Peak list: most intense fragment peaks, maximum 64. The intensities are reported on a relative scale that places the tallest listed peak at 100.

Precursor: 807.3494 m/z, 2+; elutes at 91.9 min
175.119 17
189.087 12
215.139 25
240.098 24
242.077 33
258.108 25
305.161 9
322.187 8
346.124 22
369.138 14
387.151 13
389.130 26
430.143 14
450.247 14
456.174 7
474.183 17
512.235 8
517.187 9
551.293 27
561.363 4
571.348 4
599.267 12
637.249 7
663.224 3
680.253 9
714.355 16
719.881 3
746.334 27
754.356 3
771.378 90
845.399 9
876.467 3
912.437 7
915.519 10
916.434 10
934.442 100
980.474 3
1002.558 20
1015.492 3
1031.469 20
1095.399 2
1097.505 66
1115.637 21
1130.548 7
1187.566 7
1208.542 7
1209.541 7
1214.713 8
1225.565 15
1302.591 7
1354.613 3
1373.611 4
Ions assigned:
175.119 → y1
240.098 → internal EQ-H2O
242.077 → b2-H2O
258.108 → internal EQ
305.161 → y2-NH3
322.187 → y2
369.138 → internal EEQ-H2O
387.151 → internal EEQ
389.130 → b3
450.247 → y4
517.187 → b4
551.293 → y5
663.224 → b5-NH3
680.253 → b5
714.355 → y6
754.356 → y7-NH3
771.378 → y7
916.434 → y8-H2O
934.442 → y8
1097.505 → y9
1208.542 → y10-NH3
1209.541 → y10-NH3 isotope
1225.565 → y10
1354.613 → y11
Candidates:
1) (+43.01)-SEEQYYGYTGAFR [90%]
Chemical formula: C72H96N18O25
Monoisotopic mass: 1612.6794 Da
Mass error: +3.0 ppm
Matched intensity: 65%
Bond coverage: 10 of 12
Neutral mass: 1612.684 Da
Order not shown by the fragments: S1-E2, G10-A11

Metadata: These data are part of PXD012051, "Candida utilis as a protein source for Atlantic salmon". The sample analysed here came from Salmo salar. Sample conditions: material: blood plasma. Digestion was done with trypsin. Instrument used: Q Exactive.